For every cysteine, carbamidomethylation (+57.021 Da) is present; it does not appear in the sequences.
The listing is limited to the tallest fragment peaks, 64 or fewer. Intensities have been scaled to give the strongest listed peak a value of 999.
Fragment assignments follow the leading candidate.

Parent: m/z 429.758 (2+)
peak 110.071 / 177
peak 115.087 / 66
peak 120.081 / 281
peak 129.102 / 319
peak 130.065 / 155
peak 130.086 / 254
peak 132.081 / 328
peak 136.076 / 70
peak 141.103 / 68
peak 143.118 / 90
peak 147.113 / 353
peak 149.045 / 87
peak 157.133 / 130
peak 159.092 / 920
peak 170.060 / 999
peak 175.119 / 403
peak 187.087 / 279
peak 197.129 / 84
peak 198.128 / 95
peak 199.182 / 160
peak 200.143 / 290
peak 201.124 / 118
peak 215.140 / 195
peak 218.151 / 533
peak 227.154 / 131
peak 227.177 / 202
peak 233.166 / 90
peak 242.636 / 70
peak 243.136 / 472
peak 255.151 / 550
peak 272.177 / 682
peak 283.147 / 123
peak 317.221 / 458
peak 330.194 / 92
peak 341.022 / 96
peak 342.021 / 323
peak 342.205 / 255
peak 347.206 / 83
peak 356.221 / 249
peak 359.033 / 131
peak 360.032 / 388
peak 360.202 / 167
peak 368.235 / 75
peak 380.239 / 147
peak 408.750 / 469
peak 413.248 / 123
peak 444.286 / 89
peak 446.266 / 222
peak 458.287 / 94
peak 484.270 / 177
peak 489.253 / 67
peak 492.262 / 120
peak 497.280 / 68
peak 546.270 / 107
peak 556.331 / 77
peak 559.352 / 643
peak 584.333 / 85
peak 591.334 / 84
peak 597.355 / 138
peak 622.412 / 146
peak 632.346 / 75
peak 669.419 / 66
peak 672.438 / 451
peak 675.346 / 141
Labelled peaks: y1 (147.113), y2 (218.151), y3 (317.221), y4 (446.266), y5 (559.352), y6 (672.438), b3 (413.248), y1-H2O (129.102), y1-NH3 (130.086), y2-H2O (200.143), y2-NH3 (201.124), a2 (272.177), int(LEV) (342.205), int(ILE) (356.221), immonium W (159.092)
Likeliest peptide: WILEVAK
Match confidence: 99%
Next best: nothing close
Bond coverage: 6 of 6 | Organism: Mycobacterium tuberculosis | Measured neutral mass: 857.501 Da | Residues the ladder does not order: none

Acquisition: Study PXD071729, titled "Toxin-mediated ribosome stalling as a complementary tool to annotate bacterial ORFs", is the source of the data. Species of origin: Mycobacterium tuberculosis H37Rv. The peptides result from digestion with trypsin. Mass spectrometer: Orbitrap Eclipse.